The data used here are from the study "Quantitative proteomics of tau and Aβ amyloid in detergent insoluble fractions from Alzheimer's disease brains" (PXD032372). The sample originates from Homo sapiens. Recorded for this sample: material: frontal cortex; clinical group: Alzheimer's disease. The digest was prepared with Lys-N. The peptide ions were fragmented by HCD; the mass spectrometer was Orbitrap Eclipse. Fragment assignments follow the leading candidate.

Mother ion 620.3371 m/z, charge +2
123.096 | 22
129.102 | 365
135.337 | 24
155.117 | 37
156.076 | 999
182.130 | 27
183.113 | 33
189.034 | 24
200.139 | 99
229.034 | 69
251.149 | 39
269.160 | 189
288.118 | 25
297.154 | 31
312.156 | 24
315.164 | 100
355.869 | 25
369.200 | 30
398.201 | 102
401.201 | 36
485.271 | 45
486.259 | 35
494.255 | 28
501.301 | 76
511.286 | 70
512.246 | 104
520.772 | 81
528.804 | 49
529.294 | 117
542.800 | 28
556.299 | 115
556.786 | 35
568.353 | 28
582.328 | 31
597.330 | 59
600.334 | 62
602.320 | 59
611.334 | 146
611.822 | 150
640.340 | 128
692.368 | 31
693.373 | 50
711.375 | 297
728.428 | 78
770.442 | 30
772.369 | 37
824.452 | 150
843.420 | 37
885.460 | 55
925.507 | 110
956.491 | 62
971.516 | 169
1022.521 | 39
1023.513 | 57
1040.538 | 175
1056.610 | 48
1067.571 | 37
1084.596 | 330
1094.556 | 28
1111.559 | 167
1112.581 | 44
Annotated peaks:
156.076,y1
1084.596,b10
711.375,y6
269.160,y2
1040.538,y9
971.516,b9
1111.559,y10
824.452,y7
611.822,precursor-NH3(2+)
611.334,precursor-H2O(2+)
640.340,y5
529.294,b5
925.507,y8
512.246,y4
398.201,y3
315.164,b3
200.139,b2
520.772,y9(2+)
728.428,b7
501.301,a5
511.286,b5-H2O
600.334,b6
1023.513,y9-NH3
693.373,y6-H2O
485.271,int(KNEL)
1022.521,y9-H2O
251.149,y2-H2O
1067.571,b10-NH3
401.201,int(ADTI)
486.259,b9(2+)
183.113,b2-NH3
297.154,b3-H2O
582.328,b6-H2O
1094.556,y10-NH3
542.800,b10(2+)
182.130,b2-H2O
288.118,int(ADT)
312.156,y5-NH3(2+)
Proposed sequence: KADTIAKNELH
Posterior probability: 99%
Modified residues: none
Theoretical neutral mass: 1238.6619 Da
Precursor mass error: -1.8 ppm
Bond coverage: 10 of 10
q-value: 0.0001
Protein: Septin-11 (SEPTIN11, Q9NVA2)
Measured neutral mass: 1238.660 Da